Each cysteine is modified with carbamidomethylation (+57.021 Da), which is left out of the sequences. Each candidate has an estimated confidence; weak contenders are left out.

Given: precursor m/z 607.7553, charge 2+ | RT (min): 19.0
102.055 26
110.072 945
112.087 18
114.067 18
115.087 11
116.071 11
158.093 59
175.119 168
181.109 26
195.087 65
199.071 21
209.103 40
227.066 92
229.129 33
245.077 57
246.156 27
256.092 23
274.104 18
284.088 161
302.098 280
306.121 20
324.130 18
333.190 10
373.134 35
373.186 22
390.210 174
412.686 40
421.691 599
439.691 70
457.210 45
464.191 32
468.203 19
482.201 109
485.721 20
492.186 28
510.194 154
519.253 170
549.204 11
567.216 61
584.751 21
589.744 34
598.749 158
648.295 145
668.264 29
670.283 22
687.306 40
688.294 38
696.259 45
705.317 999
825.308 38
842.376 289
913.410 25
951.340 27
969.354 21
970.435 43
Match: ES(+27.99)GAHCPLCR
Confidence: about even, 60%
Also possible: (+27.99)-ESGAHCPLCR (less likely, 25%)
Localization is not certain.
Protein match: E3 ubiquitin-protein ligase RNF138 (RNF138, Q8WVD3); Taxon: Homo sapiens
Peak annotations for the leading candidate:
102.055 26 a1
110.072 945 imm. H
112.087 18 imm. R-NH3
114.067 18 ?
115.087 11 ?
116.071 11 ?
158.093 59 y1-NH3
175.119 168 y1
181.109 26 int AH-CO
195.087 65 ?
199.071 21 ?
209.103 40 int AH
227.066 92 b2-H2O
229.129 33 ?
245.077 57 b2
246.156 27 ?
256.092 23 ?
274.104 18 a3
284.088 161 b3-H2O
302.098 280 b3
306.121 20 ?
324.130 18 ?
333.190 10 ?
373.134 35 b4
373.186 22 ?
390.210 174 ?
412.686 40 ?
421.691 599 y6 2+
439.691 70 ?
457.210 45 y7 2+
464.191 32 ?
468.203 19 ?
482.201 109 a5
485.721 20 y8 2+
492.186 28 b5-H2O
510.194 154 b5
519.253 170 ?
549.204 11 ?
567.216 61 ?
584.751 21 ?
589.744 34 ?
598.749 158 p-H2O 2+
648.295 145 ?
668.264 29 ?
670.283 22 ?
687.306 40 ?
688.294 38 y5-NH3
696.259 45 ?
705.317 999 y5
825.308 38 ?
842.376 289 y6
913.410 25 y7
951.340 27 ?
969.354 21 ?
970.435 43 y8

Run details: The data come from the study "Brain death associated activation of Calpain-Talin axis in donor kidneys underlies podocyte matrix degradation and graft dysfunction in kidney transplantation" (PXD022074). The origin of the sample is Homo sapiens. Digestion enzyme: trypsin. Spectra from Q Exactive HF.